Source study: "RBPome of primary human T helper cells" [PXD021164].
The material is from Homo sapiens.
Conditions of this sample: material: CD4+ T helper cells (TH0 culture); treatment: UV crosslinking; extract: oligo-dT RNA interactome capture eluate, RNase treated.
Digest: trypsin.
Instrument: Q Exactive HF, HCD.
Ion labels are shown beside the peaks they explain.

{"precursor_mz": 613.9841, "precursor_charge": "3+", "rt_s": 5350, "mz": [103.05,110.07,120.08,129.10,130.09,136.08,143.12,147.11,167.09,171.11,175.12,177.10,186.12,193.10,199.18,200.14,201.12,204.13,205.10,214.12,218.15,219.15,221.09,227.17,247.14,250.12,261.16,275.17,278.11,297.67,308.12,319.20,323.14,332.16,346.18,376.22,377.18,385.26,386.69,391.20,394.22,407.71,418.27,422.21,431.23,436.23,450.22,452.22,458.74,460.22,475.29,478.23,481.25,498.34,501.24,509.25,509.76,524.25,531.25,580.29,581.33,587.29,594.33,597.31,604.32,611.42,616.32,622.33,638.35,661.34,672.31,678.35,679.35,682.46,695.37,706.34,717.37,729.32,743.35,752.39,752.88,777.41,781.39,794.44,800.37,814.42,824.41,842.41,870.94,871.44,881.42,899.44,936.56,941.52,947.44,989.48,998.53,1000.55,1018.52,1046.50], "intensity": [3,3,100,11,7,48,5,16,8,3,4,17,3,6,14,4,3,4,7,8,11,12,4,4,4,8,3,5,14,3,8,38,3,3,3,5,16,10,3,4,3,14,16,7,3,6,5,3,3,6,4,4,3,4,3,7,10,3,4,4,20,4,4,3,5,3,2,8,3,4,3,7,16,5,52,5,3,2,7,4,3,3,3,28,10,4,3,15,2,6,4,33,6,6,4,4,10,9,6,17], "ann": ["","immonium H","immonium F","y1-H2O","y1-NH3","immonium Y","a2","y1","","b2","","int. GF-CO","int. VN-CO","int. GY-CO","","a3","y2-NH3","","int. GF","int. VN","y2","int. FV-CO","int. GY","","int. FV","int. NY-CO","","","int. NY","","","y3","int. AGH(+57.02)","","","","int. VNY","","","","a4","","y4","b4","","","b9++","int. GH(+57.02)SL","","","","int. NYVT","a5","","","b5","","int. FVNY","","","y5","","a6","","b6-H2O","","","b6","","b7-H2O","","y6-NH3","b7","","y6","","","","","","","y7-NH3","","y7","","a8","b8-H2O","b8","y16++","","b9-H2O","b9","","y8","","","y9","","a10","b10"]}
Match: VAGH(+57.02)SLGYGFVNYVTAK
Confidence: 0.65
Other possibilities: (+57.02)-VAGHSLGYGFVNYVTAK (confidence 0.05)
The fragments leave the site open.
Neutral mass: 1838.930 Da